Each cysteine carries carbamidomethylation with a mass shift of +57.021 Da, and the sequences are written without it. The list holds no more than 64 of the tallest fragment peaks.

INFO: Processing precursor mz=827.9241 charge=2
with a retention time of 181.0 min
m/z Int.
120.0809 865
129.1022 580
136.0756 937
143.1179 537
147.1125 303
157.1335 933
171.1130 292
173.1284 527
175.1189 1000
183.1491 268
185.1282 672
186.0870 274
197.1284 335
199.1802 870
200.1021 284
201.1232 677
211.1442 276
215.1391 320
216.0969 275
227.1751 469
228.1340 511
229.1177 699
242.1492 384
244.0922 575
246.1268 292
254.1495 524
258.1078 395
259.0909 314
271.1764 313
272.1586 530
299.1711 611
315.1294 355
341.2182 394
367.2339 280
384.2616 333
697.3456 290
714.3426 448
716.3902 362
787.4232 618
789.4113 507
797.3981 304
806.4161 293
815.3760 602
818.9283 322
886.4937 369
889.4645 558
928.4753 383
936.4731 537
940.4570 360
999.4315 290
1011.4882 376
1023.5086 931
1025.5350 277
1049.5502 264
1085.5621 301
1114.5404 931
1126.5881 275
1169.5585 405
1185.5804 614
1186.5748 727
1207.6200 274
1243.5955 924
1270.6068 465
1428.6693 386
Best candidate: IAGGLGYSFSGDELLR
Match confidence: 0.99
Modifications: none
Chemical formula: C74H115N19O24
Mass error: -1.6 ppm
Matched intensity: 34%
Bond coverage: 9 of 15
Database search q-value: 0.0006
Precursor neutral mass: 1653.834 Da
Annotation:
imm(F): 120.08
imm(Y): 136.08
a(2): 157.13
y(1): 175.12
b(2): 185.13
AGG internal: 186.09
GGL internal: 228.13
b(3): 242.15
y(2)-NH3: 271.18
b(4): 299.17
y(3)-NH3: 384.26
y(7): 789.41
y(8): 936.47
y(9): 1023.51
y(10): 1186.57
y(11): 1243.60

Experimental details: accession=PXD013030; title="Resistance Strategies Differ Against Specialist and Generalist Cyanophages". The sample: organism: Synechococcus; treatment: cyanophage infection. The sample was digested using trypsin. Instrument: Q Exactive; fragmentation: HCD.